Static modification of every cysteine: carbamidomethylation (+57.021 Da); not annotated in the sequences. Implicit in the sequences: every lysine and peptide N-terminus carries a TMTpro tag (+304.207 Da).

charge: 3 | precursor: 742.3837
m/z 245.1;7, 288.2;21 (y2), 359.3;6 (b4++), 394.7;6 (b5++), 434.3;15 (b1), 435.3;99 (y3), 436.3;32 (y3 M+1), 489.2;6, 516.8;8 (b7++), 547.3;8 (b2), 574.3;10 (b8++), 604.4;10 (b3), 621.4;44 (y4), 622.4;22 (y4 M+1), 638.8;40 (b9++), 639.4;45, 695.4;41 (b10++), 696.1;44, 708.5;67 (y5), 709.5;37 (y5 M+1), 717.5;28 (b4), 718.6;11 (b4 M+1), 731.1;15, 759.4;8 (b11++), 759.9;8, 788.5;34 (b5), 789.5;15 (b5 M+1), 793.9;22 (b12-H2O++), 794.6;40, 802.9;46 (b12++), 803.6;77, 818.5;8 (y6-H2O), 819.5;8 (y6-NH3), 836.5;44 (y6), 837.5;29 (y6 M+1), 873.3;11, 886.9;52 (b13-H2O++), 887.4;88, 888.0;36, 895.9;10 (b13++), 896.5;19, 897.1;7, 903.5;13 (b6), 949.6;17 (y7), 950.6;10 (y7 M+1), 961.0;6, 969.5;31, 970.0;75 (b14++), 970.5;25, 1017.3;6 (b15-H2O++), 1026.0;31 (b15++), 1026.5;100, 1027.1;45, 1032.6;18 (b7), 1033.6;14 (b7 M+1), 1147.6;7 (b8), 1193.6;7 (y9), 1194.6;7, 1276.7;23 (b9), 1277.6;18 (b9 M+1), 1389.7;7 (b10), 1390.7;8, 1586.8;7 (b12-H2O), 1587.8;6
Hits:
* ELGLADEDELQSWFIR, 0.99
Modifications: only the fixed ones | Intensity explained: 62% | Backbone bonds with an ion: 15 of 15 | Neutral mass: 2224.129 Da | Order not fixed by the main ion series: none

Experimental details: Biological source: Streptomyces formicae. The sample: material: whole-cell biomass; medium: SFM agar; time: 5 days growth. The peptides come from proteins digested with trypsin. MS instrument: Orbitrap Eclipse | fragmentation: CID. MS2 resolution: low (0.5 m/z tolerance).